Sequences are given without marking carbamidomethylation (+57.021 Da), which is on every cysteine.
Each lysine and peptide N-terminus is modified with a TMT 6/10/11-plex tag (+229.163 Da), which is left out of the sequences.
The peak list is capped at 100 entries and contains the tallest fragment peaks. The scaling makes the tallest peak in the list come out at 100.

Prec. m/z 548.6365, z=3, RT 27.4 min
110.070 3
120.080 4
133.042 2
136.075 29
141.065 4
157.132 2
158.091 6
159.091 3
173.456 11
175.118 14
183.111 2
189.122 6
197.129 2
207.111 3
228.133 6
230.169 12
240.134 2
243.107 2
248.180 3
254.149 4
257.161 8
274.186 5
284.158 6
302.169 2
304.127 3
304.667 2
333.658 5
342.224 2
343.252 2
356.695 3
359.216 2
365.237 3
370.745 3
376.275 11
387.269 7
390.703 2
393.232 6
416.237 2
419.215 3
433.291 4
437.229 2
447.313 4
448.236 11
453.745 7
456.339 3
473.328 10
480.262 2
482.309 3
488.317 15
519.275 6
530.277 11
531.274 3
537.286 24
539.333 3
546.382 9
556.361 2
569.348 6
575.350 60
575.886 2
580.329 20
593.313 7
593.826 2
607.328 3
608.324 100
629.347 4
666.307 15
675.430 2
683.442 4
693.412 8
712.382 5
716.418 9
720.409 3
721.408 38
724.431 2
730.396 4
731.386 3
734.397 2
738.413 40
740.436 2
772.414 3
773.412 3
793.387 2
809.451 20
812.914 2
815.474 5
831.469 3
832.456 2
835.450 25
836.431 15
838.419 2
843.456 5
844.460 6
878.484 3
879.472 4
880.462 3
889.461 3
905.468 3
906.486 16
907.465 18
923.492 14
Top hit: YSGALNAYSTIVR (firm)
Mods: only the fixed ones
Molecular formula: C71[13C]4H119N18[15N]O22
Theoretical neutral mass: 1642.8882 Da
Mass error: -0.3 ppm
Explained intensity: 61%
Bond coverage: 12 of 12
Species: Arabidopsis thaliana
Neutral mass: 1642.888 Da
Assignments:
- 175.118: y1
- 274.186: y2
- 387.269: y3
- 488.317: y4
- 575.350: y5
- 738.413: y6
- 809.451: y7
- 923.492: y8
- 393.232: b1
- 480.262: b2
- 537.286: b3
- 608.324: b4
- 721.408: b5
- 835.450: b6
- 906.486: b7
- 158.091: y1-NH3
- 257.161: y2-NH3
- 720.409: y6-H2O
- 519.275: b3-H2O
- 889.461: b7-NH3
- 365.237: a1
- 580.329: a4
- 693.412: a5
- 228.133: int LN
- 284.158: int STI-H2O
- 302.169: int STI
- 136.075: Imm-Y
- 230.169: intact tag

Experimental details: The origin of the sample is Arabidopsis thaliana. Liquid nitrogen grinding, urea lysis, TCA precipitation, trypsin digestion, TMT 6-plex labelling, high pH RP-HPLC into 18 fractions, nanoLC-MS/MS on Q Exactive with EASY-nLC 1000. Recorded for this sample: material: seedling. Enzyme: trypsin. Recorded with HCD fragmentation (instrument: Q Exactive).